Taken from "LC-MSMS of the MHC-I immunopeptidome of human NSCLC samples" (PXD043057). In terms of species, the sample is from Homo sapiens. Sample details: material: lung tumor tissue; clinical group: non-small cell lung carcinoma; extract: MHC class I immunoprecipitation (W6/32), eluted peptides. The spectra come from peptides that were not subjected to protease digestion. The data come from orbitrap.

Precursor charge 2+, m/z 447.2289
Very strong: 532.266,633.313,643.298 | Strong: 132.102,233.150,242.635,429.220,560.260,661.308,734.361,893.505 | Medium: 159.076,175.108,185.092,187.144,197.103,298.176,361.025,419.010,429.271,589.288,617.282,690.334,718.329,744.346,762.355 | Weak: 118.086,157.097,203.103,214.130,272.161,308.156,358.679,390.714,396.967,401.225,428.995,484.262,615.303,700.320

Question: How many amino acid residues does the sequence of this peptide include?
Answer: Peptide length = 9 residues.

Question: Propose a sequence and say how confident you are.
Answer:
- GRASGMTTL (confidence 99%)

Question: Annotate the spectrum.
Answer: 132.102 [y1], 159.076 [int AS], 175.108 [int TT-CO], 185.092 [int TT-H2O], 197.103 [b2-NH3], 203.103 [int TT], 214.130 [b2], 233.150 [y2], 401.225 [a5], 429.220 [b5], 532.266 [a6], 560.260 [b6], 633.313 [a7], 643.298 [b7-H2O], 661.308 [b7], 734.361 [a8], 744.346 [b8-H2O], 762.355 [b8]

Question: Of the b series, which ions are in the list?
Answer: b2, b5, b6, b7 and b8.

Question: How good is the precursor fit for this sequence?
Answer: The calculated m/z comes out at 447.2291, for an error of -0.5 ppm.

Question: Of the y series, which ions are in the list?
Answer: y1 and y2.